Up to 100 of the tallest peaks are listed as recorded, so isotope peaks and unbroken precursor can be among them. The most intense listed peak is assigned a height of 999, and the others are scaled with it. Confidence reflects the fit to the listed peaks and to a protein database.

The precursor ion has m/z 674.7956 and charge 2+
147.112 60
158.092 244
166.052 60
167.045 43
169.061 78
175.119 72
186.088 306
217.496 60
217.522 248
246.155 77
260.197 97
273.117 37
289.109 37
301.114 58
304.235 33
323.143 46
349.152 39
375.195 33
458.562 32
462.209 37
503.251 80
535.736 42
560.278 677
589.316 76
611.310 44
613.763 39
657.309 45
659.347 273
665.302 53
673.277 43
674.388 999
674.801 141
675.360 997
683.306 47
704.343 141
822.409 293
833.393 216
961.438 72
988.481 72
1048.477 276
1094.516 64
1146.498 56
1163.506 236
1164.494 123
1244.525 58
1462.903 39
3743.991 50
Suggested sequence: NADSQEDAEELK
Match probability: 0.99
Monoisotopic mass: 1347.5790 Da
Precursor mass error: -1.8 ppm
Explained intensity: 27%
Protein match: Junctional cadherin 5-associated protein (JCAD, Q9P266)
Residues: 1278-1289
Protein's organism: Homo sapiens
Order not fixed by the main ion series: N1-A2, A8-E10
Assignments: 147.11: y_1 | 158.09: a_2 | 169.06: b_2-NH3 | 186.09: b_2 | 260.20: y_2 | 273.12: a_3 | 301.11: b_3 | 589.32: y_5 | 704.34: y_6 | 833.39: y_7 | 961.44: y_8 | 1048.48: y_9 | 1163.51: y_10

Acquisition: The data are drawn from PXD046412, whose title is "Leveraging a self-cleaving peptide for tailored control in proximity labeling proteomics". Sample origin: Homo sapiens. Sample details: material: cells; extract: streptavidin pull-down of biotinylated proteins. Digestion: trypsin. Instrument used: Q Exactive HF. Multiply charged fragments may be listed at their singly charged m/z, since the data were charge-deconvoluted.